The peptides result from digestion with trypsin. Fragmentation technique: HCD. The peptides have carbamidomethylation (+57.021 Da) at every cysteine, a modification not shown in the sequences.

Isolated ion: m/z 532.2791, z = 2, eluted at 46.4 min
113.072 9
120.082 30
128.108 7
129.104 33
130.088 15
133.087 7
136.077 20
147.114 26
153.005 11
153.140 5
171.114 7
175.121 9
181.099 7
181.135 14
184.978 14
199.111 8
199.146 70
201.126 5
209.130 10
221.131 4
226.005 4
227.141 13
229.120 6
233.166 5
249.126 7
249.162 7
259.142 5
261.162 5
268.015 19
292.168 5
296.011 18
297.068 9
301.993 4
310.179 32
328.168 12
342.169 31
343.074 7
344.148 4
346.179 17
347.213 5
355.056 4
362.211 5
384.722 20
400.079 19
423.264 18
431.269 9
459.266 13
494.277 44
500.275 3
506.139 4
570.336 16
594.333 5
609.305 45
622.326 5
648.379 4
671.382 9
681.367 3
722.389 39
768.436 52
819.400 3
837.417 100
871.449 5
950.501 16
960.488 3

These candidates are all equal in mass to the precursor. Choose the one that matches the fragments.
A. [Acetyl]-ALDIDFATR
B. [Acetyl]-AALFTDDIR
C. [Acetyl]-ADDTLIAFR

Option A. Looking at matched b and y ions, we get 8 for A, 2 for B and 2 for C.

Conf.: 99%
Interpreted peaks: imm. F 120.082 | y_1 175.121 | a_2 199.146 | int(LD-CO) 201.126 | b_2-H2O 209.130 | b_2 227.141 | int(LD) 229.120 | y_2-NH3 259.142 | b_3 342.169 | int(DID) 344.148 | y_4 494.277 | y_5 609.305 | y_6 722.389 | y_7-H2O 819.400 | y_7 837.417 | y_8 950.501